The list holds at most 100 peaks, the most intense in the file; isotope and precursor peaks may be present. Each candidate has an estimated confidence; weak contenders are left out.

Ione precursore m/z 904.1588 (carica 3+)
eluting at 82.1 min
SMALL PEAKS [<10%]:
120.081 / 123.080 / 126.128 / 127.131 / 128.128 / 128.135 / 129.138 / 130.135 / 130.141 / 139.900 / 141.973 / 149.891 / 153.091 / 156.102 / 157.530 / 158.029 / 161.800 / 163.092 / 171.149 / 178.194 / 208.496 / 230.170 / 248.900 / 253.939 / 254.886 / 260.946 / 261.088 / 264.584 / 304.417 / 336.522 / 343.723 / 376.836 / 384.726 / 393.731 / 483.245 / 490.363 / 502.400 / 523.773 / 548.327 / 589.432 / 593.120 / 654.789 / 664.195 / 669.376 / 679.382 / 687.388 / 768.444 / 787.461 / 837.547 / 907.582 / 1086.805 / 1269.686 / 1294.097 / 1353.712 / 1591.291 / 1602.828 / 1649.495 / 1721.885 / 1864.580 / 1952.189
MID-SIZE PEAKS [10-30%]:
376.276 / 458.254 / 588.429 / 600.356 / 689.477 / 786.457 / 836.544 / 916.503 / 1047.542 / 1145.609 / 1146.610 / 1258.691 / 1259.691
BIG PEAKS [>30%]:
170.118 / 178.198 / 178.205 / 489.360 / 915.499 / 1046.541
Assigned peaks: 376.276 y1 +K(tmt), 489.360 y2 +L, 588.429 y3 +V, 689.477 y4 +T, 836.544 y5 +F, 907.582 y6 +A, 1353.712 y10, 600.356 b4, 687.388 b5 +S, 786.457 b6 +V, 915.499 b7 +E, 1046.541 b8 +M, 1145.609 b9 +V, 1258.691 b10 +I, 669.376 b5-H2O, 768.444 b6-H2O, 120.081 Imm-F, 230.170 cleaved tag, 126.128 reporter, 127.131 reporter, 128.128 reporter, 128.135 reporter, 129.138 reporter, 130.135 reporter, 130.141 reporter, 490.363 y2 isotope, 589.432 y3 isotope, 787.461 b6 isotope, 837.547 y5 isotope, 916.503 b7 isotope, 1047.542 b8 isotope, 1146.610 b9 isotope, 1259.691 b10 isotope
Candidates:
- (tmt)-AEGISVEMVIVEDDSAFTVLK(tmt), high
PTMs: a TMT 6/10/11-plex tag on the N-terminus and a TMT 6/10/11-plex tag on K21; Elemental formula: C115[13C]8H202N24[15N]2O39S; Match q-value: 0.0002; Species: Mus musculus; Neutral mass: 2709.455 Da; Stretches of unproven order: A1-I4, E12-S15

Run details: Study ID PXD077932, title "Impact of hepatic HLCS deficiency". The sample was obtained from Mus musculus. Sample details: run type: fraction series; material: liver; genotype: Hlcs floxed; time: 24 h fasted; tmt mix: eGFP-injected control and iCre-injected Hlcs liver knockout; fraction: 2. The peptides result from digestion with trypsin. Spectra were acquired by HCD fragmentation; the instrument was Orbitrap Fusion Lumos.